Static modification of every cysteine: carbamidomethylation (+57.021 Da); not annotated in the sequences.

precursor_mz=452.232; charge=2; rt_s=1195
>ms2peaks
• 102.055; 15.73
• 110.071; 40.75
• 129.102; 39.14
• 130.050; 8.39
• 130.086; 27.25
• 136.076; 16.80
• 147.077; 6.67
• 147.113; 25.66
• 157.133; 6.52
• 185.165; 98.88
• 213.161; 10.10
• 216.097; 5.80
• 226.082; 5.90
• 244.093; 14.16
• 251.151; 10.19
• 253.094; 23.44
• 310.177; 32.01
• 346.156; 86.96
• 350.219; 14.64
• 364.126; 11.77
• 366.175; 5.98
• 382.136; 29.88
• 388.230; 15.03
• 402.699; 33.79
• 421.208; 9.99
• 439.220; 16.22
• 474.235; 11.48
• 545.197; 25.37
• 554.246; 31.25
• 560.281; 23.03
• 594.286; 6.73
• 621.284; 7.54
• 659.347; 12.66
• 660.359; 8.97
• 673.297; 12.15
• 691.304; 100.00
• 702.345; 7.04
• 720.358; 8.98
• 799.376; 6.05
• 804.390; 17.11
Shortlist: {"VIHDEYK": 0.99}
Intensity explained: 83%; Backbone bonds with an ion: 6 of 6; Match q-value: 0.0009; Order not fixed by the main ion series: none
Identified fragments: {"147.113": "y1", "310.177": "y2", "439.220": "y3", "554.246": "y4", "691.304": "y5", "346.156": "y5++", "804.390": "y6", "402.699": "y6++", "213.161": "b2", "350.219": "b3", "594.286": "b5", "129.102": "y1-H2O", "130.086": "y1-NH3", "421.208": "y3-H2O", "673.297": "y5-H2O", "185.165": "a2", "251.151": "internal IH", "253.094": "internal HD", "364.126": "internal HDE-H2O", "366.175": "internal IHD", "382.136": "internal HDE", "545.197": "internal HDEY", "102.055": "Imm-E", "110.071": "Imm-H", "136.076": "Imm-Y"}

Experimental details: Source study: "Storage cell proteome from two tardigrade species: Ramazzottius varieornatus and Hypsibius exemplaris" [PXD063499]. Species in the dataset: Ramazzottius varieornatus and Hypsibius exemplaris. Conditions of this sample: material: storage cells; treatment: starved 48 h. The proteins underwent trypsin digestion. The mass spectrometer used was Orbitrap Exploris 480, with HCD as the fragmentation method.